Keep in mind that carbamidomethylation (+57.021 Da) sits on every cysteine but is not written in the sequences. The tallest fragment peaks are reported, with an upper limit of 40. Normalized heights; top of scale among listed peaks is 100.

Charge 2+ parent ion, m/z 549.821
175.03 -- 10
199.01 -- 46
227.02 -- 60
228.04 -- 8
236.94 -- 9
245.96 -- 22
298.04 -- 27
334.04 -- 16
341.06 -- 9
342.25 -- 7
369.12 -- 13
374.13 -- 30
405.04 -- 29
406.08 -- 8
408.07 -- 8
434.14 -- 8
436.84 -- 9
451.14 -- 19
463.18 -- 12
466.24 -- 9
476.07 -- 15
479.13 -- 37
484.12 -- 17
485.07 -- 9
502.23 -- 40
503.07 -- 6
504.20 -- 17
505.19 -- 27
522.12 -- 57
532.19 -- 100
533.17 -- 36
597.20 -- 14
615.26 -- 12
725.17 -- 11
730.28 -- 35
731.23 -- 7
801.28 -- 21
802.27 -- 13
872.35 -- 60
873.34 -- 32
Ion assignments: 175.03 = y1 +R, 245.96 = y2 +A, 374.13 = y3 +Q, 502.23 = y4 +Q, 615.26 = y5 +L, 730.28 = y6 +D, 801.28 = y7 +A, 872.35 = y8 +A, 436.84 = y8++, 227.02 = b2 +LL, 298.04 = b3 +A, 369.12 = b4 +A, 597.20 = b6 +DL, 725.17 = b7 +Q, 199.01 = a2, 341.06 = a4, 484.12 = b5 or y4-H2O, 503.07 = y4 isotope, 731.23 = y6 isotope, 802.27 = y7 isotope, 873.34 = y8 isotope
Candidate sequences:
1) LLAADLQQAR (0.99)
Mods: none
Molecular formula: C47H83N15O15
Bonds covered: 8 of 9
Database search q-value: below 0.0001
Protein's organism: Escherichia coli
Measured neutral mass: 1097.627 Da
Stretches of unproven order: none

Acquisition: The sample under study is from Escherichia coli. Recorded for this sample: material: cells. The digestion used trypsin. The fragmentation method was CID, and the measurements were made on LTQ Orbitrap Elite. MS2 resolution: low (0.5 m/z tolerance).